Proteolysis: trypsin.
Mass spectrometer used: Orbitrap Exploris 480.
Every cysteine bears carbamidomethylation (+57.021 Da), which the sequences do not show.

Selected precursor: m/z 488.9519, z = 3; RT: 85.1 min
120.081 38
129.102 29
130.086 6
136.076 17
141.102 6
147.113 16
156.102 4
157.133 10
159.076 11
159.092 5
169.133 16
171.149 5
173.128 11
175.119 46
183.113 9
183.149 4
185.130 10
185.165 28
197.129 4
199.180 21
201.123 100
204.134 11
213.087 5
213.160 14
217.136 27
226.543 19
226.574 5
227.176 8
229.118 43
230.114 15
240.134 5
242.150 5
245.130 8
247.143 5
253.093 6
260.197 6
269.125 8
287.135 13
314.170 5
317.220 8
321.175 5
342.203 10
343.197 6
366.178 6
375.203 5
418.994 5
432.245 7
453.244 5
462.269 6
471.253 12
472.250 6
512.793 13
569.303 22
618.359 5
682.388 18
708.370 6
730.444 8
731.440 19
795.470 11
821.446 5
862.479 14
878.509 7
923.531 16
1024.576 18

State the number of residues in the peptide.
The peptide has 14 residues.

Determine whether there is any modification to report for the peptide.
Negative.

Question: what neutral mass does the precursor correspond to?
Neutral mass: 1463.834 Da; formula: (m/z − 1.00728) × 3.

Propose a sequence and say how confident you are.
DLLVTGALLHDIGK
Chance of being right: 0.99

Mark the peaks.
201.123 (a2); 229.118 (b2); 129.102 (y1-H2O); 569.303 (y5); 1024.576 (y10); 682.388 (y6); 923.531 (y9); 147.113 (y1); 230.114 (int TGA); 512.793 (y10(2+)); 795.470 (y7); 204.134 (y2); 342.203 (b3); 317.220 (y3); 432.245 (y4); 343.197 (int TGAL); 462.269 (y9(2+)); 366.178 (int LHD); 130.086 (y1-NH3); 242.150 (int GAL)